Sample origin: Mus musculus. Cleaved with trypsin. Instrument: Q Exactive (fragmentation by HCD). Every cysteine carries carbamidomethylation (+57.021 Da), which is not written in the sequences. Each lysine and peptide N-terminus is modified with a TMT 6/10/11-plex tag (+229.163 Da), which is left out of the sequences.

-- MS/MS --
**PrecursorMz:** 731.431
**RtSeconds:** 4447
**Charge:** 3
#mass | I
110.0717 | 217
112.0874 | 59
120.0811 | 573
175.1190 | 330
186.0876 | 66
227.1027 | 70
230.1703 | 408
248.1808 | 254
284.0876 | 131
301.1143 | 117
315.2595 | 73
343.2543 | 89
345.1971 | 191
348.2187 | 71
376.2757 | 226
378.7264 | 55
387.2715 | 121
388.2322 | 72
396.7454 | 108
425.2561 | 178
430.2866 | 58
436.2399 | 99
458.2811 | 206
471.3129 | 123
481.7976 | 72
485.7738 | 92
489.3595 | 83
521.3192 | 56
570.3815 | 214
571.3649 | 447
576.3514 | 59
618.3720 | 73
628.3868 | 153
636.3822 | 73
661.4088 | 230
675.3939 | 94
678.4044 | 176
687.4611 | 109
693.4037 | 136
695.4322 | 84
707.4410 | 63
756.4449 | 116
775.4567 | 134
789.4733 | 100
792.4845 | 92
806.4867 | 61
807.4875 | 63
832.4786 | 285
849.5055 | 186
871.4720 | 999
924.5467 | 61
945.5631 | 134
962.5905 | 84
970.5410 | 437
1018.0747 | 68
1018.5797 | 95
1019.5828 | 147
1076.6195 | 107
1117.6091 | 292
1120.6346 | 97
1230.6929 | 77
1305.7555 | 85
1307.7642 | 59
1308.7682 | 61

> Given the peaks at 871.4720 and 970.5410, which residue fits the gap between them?
A difference of 99.0690 is observed; it matches valine (V), residue mass 99.0684.

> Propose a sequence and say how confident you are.
#1 DLLGQDVFLIGPPGPLRR (99%)

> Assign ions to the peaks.
* 112.09 = imm(R-NH3)
* 120.08 = imm(F)
* 175.12 = y1
* 186.09 = int(GQ)
* 230.17 = intact tag
* 301.11 = int(GQD)
* 345.20 = b1
* 348.22 = y6++
* 388.23 = y7-NH3++
* 396.75 = y7++
* 425.26 = y8++
* 430.29 = a2
* 458.28 = b2
* 481.80 = y9++
* 521.32 = int(PGPLR)
* 571.36 = b3
* 618.37 = int(PPGPLR)
* 628.39 = b4
* 661.41 = y12++
* 678.40 = y6-NH3
* 695.43 = y6
* 756.44 = b5
* 775.46 = y7-NH3
* 792.48 = y7
* 832.48 = y8-NH3
* 849.51 = y8
* 871.47 = b6
* 924.55 = y17++
* 945.56 = y9-NH3
* 962.59 = y9
* 970.54 = b7
* 1117.61 = b8
* 1230.69 = b9

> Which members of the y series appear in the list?
y1, y6, y7, y8, y9, y12 and y17.

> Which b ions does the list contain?
b1, b2, b3, b4, b5, b6, b7, b8 and b9.

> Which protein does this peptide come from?
von Willebrand factor A domain-containing protein 8 (Vwa8, Q8CC88), residues 99 to 116.